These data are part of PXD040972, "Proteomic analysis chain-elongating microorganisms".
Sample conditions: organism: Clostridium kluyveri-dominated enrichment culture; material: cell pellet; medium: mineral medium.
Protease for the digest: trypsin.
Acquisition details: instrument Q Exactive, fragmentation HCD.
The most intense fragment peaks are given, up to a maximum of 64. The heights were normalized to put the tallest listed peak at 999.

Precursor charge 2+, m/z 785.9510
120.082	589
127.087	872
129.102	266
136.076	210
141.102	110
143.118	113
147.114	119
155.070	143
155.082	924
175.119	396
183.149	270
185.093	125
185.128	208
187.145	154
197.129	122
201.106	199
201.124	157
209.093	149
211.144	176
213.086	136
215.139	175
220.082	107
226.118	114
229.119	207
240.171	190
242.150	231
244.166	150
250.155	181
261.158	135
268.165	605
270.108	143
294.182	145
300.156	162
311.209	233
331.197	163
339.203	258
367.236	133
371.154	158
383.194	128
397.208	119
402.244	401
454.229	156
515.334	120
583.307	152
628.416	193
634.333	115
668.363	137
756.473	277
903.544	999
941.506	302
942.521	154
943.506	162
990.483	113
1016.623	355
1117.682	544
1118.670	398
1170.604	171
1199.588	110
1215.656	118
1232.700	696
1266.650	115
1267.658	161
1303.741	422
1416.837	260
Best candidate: GPLADTIFQLLGGIR (99%)
Chemical formula: C72H119N19O20
Calculated monoisotopic mass: 1569.8879 Da
Precursor error: -0.3 ppm
Matched intensity: 67%
Bond coverage: 11 of 14
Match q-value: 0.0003
Ions assigned: [(120.082, "immonium F"), (127.087, "a2"), (155.082, "b2"), (175.119, "y1"), (183.149, "int(PL-CO)"), (185.128, "int(LA)"), (187.145, "int(TI-CO)"), (197.129, "int(TI-H2O)"), (211.144, "int(PL)"), (215.139, "int(TI)"), (240.171, "a3"), (242.150, "int(QL)"), (250.155, "b3-H2O"), (261.158, "int(IF)"), (268.165, "b3"), (300.156, "int(LAD)"), (311.209, "a4"), (339.203, "b4"), (397.208, "int(PLAD)"), (402.244, "y4"), (454.229, "b5"), (515.334, "y5"), (628.416, "y6"), (668.363, "b7"), (756.473, "y7"), (903.544, "y8"), (1016.623, "y9"), (1117.682, "y10"), (1232.700, "y11"), (1303.741, "y12"), (1416.837, "y13")]